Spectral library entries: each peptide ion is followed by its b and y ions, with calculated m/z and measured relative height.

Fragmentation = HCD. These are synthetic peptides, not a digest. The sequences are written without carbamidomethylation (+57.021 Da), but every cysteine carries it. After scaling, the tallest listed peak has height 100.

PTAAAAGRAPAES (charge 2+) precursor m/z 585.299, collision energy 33
<pre>
106.050;5 = y1,
199.108;100 = b2,
235.092;5 = y2,
270.145;80 = b3,
306.130;1 = y3,
341.182;67 = b4,
348.693;2 = b8++,
403.182;17 = y4,
412.219;24 = b5,
415.212;2 = y9++,
432.738;3 = b10++,
450.730;1 = y10++,
468.257;8 = b11++,
474.219;5 = y5,
483.256;8 = b6,
532.778;16 = b12++,
630.321;3 = y6,
687.342;36 = y7,
696.379;6 = b8,
758.379;54 = y8,
767.416;9 = b9,
829.416;60 = y9,
900.453;46 = y10,
935.506;5 = b11,
971.490;75 = y11,
1064.548;2 = b12,
1072.538;36 = y12
</pre>

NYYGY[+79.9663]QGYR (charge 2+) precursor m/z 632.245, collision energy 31
<pre>
175.119;8 = y1,
278.114;18 = b2,
338.182;4 = y2,
395.204;9 = y3,
412.160;1 = y6++,
441.177;12 = b3,
493.692;13 = y7++,
523.262;8 = y4,
766.292;11 = y5,
823.313;88 = y6,
986.377;100 = y7,
1149.440;2 = y8
</pre>

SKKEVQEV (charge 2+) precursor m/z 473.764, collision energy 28
<pre>
118.086;24 = y1,
216.134;10 = b2,
247.129;14 = y2,
375.187;8 = y3,
415.224;42 = b7++,
473.272;19 = b4,
474.256;100 = y4,
572.340;17 = b5,
700.399;32 = b6,
731.393;28 = y6,
829.441;26 = b7
</pre>

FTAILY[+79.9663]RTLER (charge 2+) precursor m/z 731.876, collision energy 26
<pre>
175.119;100 = y1,
249.123;9 = b2,
304.162;43 = y2,
320.160;11 = b3,
417.246;9 = y3,
433.245;23 = b4,
515.758;11 = y7++,
518.293;8 = y4,
546.329;9 = b5,
572.300;23 = y8++,
607.818;73 = y9++,
658.342;33 = y10++,
674.394;6 = y5,
917.424;42 = y6,
945.459;9 = b7,
1030.508;48 = y7,
1159.591;25 = b9,
1288.634;61 = b10
</pre>

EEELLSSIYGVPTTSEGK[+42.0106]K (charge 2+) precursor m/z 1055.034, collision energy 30
<pre>
147.113;1 = y1,
259.092;7 = b2,
317.218;3 = y2,
374.240;9 = y3,
388.135;19 = b3,
501.219;13 = b4,
503.282;4 = y4,
590.314;9 = y5,
614.303;10 = b5,
691.362;8 = y6,
701.335;3 = b6,
788.367;3 = b7,
792.410;3 = y7,
889.463;100 = y8,
988.531;8 = y9,
1045.552;34 = y10,
1208.616;43 = y11,
1321.700;8 = y12,
1408.732;10 = y13,
1495.764;16 = y14,
1608.848;3 = y15
</pre>

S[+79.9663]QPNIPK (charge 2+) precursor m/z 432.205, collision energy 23
<pre>
147.113;1 = y1,
244.166;13 = y2,
284.676;6 = y5++,
296.064;5 = b2,
357.250;1 = y3,
471.293;2 = y4,
568.345;100 = y5,
620.244;2 = b5
</pre>

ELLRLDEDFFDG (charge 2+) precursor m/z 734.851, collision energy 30
<pre>
191.066;28 = y2,
243.134;7 = b2,
338.135;15 = y3,
485.203;2 = y4,
492.753;4 = b8++,
512.319;6 = b4,
566.288;3 = b9++,
625.403;3 = b5,
740.430;14 = b6,
869.473;11 = b7,
984.500;100 = b8,
1131.568;84 = b9,
1278.636;16 = b10
</pre>